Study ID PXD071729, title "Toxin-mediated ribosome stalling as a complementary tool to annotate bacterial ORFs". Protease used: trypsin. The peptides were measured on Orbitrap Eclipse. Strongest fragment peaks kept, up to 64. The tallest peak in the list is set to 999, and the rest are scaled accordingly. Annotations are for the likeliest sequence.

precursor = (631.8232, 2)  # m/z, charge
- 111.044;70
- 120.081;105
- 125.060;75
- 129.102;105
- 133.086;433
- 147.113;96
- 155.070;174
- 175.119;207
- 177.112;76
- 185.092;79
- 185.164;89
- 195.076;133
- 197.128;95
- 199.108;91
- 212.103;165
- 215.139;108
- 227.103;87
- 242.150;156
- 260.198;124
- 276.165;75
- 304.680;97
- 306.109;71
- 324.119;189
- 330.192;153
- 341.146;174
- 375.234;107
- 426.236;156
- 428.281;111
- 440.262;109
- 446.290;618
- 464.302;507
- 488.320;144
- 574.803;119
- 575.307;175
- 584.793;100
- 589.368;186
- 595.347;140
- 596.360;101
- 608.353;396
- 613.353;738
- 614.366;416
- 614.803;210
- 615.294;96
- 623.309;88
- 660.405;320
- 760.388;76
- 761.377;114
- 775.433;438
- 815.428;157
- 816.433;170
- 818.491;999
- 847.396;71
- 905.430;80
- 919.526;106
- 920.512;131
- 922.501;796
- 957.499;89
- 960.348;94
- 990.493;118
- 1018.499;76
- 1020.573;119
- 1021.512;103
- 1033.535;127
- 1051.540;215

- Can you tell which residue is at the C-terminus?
  Arginine, R.

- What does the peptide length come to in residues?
  A total of 11 residues.

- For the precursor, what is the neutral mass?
  1261.632 Da [(m/z − 1.00728) × 2].

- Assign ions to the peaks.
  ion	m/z
y1+	175.12
y2+	276.17
y3+	375.23
y4+	488.32
y5+	589.37
y6+	660.41
y7+	775.43
y8+	922.50
y9+	1051.54
y10++	574.80
b2+	212.10
b3+	341.15
y9-H2O+	1033.54
b2-NH3+	195.08
b3-NH3+	324.12
precursor-NH3++	623.31
Imm-F	120.08

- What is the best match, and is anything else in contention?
  - NPEFDATLVTR [0.99]
Further peaks fit a co-eluting peptide: GALTTPLPAPPAR, charge 2, m/z 631.37; its peaks: b3+ 242.15, y4+ 440.26, y6+ 608.35, y8+ 818.49, b10+ 919.53